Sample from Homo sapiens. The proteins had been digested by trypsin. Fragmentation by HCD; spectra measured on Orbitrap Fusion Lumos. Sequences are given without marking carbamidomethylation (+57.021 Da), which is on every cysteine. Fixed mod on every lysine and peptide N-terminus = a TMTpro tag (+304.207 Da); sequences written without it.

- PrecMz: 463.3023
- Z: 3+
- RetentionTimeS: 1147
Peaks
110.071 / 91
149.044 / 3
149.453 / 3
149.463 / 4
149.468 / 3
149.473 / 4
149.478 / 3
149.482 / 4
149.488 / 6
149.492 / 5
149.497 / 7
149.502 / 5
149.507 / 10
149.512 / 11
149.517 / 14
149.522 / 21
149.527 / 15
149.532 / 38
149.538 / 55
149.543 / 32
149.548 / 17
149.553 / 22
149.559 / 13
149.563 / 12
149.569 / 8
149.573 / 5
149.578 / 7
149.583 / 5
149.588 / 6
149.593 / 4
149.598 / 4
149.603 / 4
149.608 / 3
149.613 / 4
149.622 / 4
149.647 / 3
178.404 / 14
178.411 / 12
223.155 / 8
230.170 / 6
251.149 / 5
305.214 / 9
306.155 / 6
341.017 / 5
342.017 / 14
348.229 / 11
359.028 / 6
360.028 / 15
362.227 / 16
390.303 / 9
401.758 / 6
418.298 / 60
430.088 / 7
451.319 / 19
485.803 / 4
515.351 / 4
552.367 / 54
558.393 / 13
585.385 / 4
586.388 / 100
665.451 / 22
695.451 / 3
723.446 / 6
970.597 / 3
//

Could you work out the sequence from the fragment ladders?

The precursor at m/z 463.3023 with charge 3+ has a neutral mass of 1386.885 Da.

y series, read from the C-terminus, starting from water plus a proton (19.018):
y1 451.319: +432.301 = K(+304.21)
y2 552.367: +101.048 = T
y3 665.451: +113.084 = L/I
y? 970.597: +305.146 = unidentified residues
The last y ion falls 417.30 short of MH+, which corresponds to L/I with the terminal +304.21

The b series is read from the N-terminus and starts from a proton (1.007):
b1 418.298: +417.291 = L/I with the terminal +304.21
b3 586.388: +168.090 = a gap that could be A + P
b4 723.446: +137.058 = H
End of the b ladder to MH+ - H2O: 646.44 = unidentified residues

Sequence with mass gaps: L[gap 168.090]HLTK. I and L are not distinguished.

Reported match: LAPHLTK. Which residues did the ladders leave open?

Gap 168.090 -> AP (168.090)
Total: 1386.884 Da calculated, 1386.885 Da from the precursor.

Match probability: 85%
Lower-ranked matches: LPAHLTK (10%)
Ions assigned, taking the likeliest candidate:
m/z 110.071: H immonium
m/z 223.155: HL-CO internal
m/z 251.149: HL internal
m/z 305.214: cleaved tag
m/z 306.155: APH internal
m/z 362.227: b4++
m/z 390.303: a1
m/z 401.758: y4++
m/z 418.298: b1
m/z 451.319: y1
m/z 485.803: y6++
m/z 552.367: y2
m/z 558.393: a3
m/z 586.388: b3
m/z 665.451: y3
m/z 695.451: a4
m/z 723.446: b4
m/z 970.597: y6